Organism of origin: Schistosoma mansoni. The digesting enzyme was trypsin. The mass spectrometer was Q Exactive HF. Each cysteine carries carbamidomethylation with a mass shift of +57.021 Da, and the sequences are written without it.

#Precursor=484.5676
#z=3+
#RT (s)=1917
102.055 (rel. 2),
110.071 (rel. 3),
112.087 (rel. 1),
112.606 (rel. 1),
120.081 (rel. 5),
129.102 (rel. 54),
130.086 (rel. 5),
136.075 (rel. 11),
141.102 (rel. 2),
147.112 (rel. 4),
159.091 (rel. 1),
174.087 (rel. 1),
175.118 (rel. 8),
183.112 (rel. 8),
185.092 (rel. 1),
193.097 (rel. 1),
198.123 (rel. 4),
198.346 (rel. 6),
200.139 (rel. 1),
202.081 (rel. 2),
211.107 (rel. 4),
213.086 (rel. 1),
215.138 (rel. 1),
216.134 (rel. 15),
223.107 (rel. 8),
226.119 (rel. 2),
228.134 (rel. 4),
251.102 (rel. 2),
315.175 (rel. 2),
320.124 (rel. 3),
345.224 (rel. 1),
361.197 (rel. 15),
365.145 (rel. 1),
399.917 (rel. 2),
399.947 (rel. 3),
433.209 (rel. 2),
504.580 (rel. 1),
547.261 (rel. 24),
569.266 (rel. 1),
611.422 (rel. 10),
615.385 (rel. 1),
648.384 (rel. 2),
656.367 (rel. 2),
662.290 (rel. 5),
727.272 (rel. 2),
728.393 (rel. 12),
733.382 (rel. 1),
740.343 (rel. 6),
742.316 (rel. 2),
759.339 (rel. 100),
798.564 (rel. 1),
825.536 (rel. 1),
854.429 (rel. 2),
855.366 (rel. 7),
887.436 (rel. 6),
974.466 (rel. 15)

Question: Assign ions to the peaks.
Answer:
y1: 175.118
y2: 361.197
y4: 547.261
y5: 662.290
y6: 759.339
y7: 887.436
y8: 974.466
y9 2+: 569.266
b2: 228.134
y6-NH3: 742.316
b2-NH3: 211.107
a2: 200.139
internal NS-CO: 174.087
internal PD-CO: 185.092
internal SK-H2O: 198.123
internal NS: 202.081
internal PD: 213.086
internal SK: 216.134
internal SY-CO: 223.107
internal SY: 251.102
internal NSY: 365.145
imm. E: 102.055
imm. R-NH3: 112.087
imm. Y: 136.075
imm. W: 159.091

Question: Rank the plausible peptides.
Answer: LNSYSKPDGEWR
Conf.: 0.99
Lower-ranked matches: none close

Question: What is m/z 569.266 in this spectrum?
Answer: The ion observed at m/z 569.266 is y9 2+. It represents the last 9 residues (YSKPDGEWR), charge 2+.

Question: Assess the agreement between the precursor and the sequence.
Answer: Using the theoretical m/z of 484.5686, one obtains an error of -2.1 ppm.

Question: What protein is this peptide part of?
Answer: Single-strand binding protein (A0A3Q0KRK1), residues 112 to 123.